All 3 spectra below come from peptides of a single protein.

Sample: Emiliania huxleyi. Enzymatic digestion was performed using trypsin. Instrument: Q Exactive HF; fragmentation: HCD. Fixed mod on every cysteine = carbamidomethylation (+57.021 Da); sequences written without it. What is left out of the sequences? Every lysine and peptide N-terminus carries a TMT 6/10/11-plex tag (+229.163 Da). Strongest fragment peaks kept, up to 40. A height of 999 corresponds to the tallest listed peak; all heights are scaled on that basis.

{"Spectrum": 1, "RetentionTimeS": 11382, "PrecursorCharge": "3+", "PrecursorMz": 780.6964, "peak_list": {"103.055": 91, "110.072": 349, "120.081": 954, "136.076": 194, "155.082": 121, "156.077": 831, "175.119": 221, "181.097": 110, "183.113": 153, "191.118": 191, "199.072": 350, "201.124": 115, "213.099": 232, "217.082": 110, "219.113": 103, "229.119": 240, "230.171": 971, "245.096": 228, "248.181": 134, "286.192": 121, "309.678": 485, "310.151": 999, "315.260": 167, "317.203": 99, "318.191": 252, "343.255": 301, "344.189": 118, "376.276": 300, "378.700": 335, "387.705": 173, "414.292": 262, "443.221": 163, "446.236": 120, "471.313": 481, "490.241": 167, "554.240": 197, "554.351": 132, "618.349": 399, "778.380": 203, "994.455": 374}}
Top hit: LAGM[Oxidation]CSEVEAFAGAFPM[Oxidation]PGH
Match confidence: confident, 99%
Ion assignments: y3 = 310.15, intact tag = 230.17, immonium F = 120.08, y1 = 156.08, b3 = 471.31, b4 = 618.35, b7 = 994.46, int. SE-18 = 199.07, immonium H = 110.07, b1 = 343.26, b2 = 414.29, int. EV = 229.12, y2 = 213.10, int. PM[Oxidation] = 245.10, b5 = 778.38, y5 = 554.24, int. AF-28 = 191.12, a1 = 315.26, y5-64 = 490.24, b4-64 = 554.35, int. PG = 155.08, int. EV-28 = 201.12, int. SE = 217.08, int. AF = 219.11

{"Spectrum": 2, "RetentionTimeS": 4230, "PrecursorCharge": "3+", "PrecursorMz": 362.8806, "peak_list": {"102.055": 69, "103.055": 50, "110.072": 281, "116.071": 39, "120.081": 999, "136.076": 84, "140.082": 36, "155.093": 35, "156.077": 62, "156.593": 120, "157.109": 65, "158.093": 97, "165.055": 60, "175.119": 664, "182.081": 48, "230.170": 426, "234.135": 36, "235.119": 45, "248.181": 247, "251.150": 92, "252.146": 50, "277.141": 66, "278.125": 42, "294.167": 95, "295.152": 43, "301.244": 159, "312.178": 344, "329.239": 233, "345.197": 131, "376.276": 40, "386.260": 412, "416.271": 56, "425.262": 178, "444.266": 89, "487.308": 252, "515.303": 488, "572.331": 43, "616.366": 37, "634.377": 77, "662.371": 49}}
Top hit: VGEFLHR
Match confidence: confident, 99%
Ion assignments: immonium F = 120.08, y1 = 175.12, b3 = 515.30, intact tag = 230.17, b2 = 386.26, y2 = 312.18, immonium H = 110.07, a3 = 487.31, b1 = 329.24, y3 = 425.26, a1 = 301.24, y2^2 = 156.59, y1-17 = 158.09, y2-18 = 294.17, int. LH = 251.15, a4 = 634.38, immonium E = 102.06, y1-18 = 157.11, b4 = 662.37, y2-17 = 295.15, y4 = 572.33

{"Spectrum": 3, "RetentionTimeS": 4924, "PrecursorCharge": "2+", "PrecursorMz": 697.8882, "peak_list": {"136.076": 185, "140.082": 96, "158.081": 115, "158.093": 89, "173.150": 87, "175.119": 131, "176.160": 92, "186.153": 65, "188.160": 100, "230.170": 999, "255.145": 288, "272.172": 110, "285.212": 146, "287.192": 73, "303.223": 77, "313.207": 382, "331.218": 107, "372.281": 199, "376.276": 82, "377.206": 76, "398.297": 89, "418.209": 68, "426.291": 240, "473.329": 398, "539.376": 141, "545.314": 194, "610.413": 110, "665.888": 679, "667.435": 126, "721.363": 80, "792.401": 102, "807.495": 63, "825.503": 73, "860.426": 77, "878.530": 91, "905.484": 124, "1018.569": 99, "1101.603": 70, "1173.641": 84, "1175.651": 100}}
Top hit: M[Oxidation]IIAGASAYPR
Match confidence: confident, 99%
Ion assignments: intact tag = 230.17, prec-64^2 = 665.89, y2-17 = 255.15, b2-64 = 426.29, immonium Y = 136.08, b3-64 = 539.38, y1 = 175.12, b5-64 = 667.44, y9 = 905.48, b4-64 = 610.41, y2 = 272.17, y8 = 792.40, y10 = 1018.57, y1-17 = 158.09, y7 = 721.36, b1 = 377.21, b7-64 = 825.50, y3-17 = 418.21

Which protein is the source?
Serine hydroxymethyltransferase (EMIHUDRAFT_433725, R1DPF5).

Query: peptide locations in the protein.
MIIAGASAYPR (180-190), VGEFLHR (401-407), LAGMCSEVEAFAGAFPMPGH (439-458).

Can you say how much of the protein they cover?
Of 458 residues, they cover 38 (8%).